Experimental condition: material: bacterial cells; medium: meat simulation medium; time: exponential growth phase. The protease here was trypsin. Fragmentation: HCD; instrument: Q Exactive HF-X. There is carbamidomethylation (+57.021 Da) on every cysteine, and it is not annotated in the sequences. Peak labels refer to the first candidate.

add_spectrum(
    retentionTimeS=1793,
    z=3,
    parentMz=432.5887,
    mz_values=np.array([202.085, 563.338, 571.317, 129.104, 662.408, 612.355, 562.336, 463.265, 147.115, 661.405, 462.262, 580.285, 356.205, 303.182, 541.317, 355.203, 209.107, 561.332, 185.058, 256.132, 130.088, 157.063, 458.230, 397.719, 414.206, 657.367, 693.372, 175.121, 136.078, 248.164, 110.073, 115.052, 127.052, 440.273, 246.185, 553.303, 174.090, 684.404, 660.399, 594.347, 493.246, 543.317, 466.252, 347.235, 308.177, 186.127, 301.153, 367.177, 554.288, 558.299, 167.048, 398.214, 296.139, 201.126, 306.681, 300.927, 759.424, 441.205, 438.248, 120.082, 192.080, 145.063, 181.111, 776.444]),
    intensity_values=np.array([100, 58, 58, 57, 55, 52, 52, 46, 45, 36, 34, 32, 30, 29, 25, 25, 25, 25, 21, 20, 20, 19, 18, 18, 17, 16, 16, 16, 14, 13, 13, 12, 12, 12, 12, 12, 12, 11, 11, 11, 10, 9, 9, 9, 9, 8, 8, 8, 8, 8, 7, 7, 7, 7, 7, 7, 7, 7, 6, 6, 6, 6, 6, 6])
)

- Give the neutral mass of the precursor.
  Using (m/z − 1.00728) × 3, the mass is 1294.744 Da.

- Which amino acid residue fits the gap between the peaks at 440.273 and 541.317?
  A difference of 101.044 is observed; it matches threonine (T), residue mass 101.048.

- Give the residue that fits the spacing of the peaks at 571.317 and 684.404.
  The gap is 113.087, which matches leucine or isoleucine (L/I), residue mass 113.084.

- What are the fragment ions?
  y1 +K at 147.12 | y2 +V at 246.19 | y4 +GH at 440.27 | y5 +T at 541.32 | y6 +A at 612.36 | y6^2 at 306.68 | b4 at 458.23 | b5 +L at 571.32 | b6 +I at 684.40 | y1-H2O at 129.10 | y1-NH3 at 130.09 | y6-H2O at 594.35 | b4-NH3 at 441.21 | b5-H2O at 553.30 | b5-NH3 at 554.29 | int(TGH) at 296.14 | int(ATGH) at 367.18 | imm H at 110.07

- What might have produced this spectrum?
  KAEELIATGHVK
P(correct): 99%
Probable second peptide in the scan: SNVVDTVK/2 at m/z 431.24, with b2 at 202.09 | b3 at 301.15 | y3 at 347.24 | y4 at 462.26 | y5 at 561.33 | y6 at 660.40